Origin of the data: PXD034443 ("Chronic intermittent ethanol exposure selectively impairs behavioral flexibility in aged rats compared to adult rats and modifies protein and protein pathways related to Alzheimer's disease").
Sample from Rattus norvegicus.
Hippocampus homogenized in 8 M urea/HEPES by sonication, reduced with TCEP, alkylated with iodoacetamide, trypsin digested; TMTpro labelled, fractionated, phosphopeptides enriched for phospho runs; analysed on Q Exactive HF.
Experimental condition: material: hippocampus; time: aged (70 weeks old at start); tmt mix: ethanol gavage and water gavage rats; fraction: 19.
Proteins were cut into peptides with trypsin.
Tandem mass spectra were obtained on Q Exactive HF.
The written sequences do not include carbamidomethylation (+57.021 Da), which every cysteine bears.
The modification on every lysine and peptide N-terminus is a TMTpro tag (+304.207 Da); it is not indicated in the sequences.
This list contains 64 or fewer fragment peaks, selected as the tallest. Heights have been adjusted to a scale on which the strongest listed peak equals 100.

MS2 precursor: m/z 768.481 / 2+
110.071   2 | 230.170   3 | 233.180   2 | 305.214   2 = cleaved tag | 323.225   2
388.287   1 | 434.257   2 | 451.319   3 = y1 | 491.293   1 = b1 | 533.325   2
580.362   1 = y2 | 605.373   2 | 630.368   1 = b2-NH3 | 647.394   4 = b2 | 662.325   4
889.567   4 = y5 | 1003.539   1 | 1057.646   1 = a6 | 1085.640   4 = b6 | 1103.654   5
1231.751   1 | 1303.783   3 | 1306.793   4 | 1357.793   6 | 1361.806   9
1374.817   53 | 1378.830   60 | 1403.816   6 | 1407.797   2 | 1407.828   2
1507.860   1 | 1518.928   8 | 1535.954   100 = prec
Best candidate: WRPLVEK
Estimated confidence: very likely
Modifications: only the fixed ones
Molecular formula: C60[13C]14H120N14[15N]4O16
Share of listed intensity explained: 40%
Cleavages seen: 4 of 6
Order not shown by the fragments: P3-V5